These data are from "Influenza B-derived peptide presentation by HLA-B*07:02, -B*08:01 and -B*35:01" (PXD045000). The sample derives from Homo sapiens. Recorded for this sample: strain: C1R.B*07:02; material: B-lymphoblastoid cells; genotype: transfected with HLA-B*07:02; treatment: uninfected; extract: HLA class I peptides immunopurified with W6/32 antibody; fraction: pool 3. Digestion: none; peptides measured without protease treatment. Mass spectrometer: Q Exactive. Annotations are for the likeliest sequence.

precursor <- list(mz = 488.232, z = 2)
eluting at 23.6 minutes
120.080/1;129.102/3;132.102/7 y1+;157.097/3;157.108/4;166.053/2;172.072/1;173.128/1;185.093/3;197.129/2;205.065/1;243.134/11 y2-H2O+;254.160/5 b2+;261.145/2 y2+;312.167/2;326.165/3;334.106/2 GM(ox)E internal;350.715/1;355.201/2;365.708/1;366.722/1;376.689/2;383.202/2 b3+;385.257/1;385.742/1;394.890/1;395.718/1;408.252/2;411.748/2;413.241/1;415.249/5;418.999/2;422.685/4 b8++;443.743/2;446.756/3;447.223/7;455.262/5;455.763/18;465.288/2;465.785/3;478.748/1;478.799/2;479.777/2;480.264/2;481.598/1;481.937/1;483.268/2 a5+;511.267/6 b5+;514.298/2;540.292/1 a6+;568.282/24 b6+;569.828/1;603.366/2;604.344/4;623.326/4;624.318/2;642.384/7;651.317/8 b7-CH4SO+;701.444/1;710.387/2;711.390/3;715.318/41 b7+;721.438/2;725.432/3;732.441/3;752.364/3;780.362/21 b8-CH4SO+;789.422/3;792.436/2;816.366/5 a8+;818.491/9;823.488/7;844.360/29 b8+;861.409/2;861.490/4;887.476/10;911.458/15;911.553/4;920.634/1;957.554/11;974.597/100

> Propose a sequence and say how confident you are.
RPEGAGM(ox)EL (confidence 99%)

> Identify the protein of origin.
Run domain Beclin-1-interacting and cysteine-rich domain-containing protein (RUBCN, Q92622), residues 2 to 10.

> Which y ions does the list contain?
y1 and y2.

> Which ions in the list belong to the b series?
b2, b3, b5, b6, b7 and b8.

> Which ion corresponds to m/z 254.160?
The annotation at m/z 254.160 is b2+, which stands for the first 2 residues (RP), charge 1+.